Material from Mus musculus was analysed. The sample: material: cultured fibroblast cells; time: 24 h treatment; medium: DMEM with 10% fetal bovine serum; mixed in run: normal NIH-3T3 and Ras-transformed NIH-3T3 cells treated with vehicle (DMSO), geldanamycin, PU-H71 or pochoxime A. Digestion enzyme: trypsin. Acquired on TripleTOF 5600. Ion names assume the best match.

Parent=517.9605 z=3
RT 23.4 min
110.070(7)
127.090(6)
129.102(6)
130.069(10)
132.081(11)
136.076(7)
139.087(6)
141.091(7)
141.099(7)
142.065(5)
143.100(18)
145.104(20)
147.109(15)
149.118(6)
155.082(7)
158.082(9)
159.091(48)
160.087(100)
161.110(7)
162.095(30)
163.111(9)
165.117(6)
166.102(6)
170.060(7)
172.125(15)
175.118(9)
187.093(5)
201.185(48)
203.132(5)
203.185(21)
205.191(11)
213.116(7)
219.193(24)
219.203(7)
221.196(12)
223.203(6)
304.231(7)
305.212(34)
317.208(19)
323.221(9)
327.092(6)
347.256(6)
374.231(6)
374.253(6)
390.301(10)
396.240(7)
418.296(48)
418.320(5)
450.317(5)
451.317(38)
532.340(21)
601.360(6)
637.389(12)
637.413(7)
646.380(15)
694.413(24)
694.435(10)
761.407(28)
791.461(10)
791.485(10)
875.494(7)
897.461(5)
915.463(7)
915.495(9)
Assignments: y1 = 451.32; y2 = 637.39; y3 = 694.41; y4 = 791.46; y4++ = 396.24; b1 = 418.30; b2 = 532.34; b3 = 646.38; b4 = 761.41; b6 = 915.50; b6-H2O = 897.46; a1 = 390.30; imm. W = 159.09; cleaved tag = 305.21
Peptide call: (itraq8)-LNNDPGWK(itraq8)
Estimated probability: 0.99
Other candidates: none
Mods: an iTRAQ 8-plex tag on the N-terminus and an iTRAQ 8-plex tag on K8
Monoisotopic mass: 1550.8667 Da
Error: -4.5 ppm
Share of listed intensity explained: 34%
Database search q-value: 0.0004
Protein match: 5'-3' exoribonuclease 2 (Xrn2, Q9DBR1)
Location: 182-189
Species: Mus musculus
Order not fixed by the main ion series: none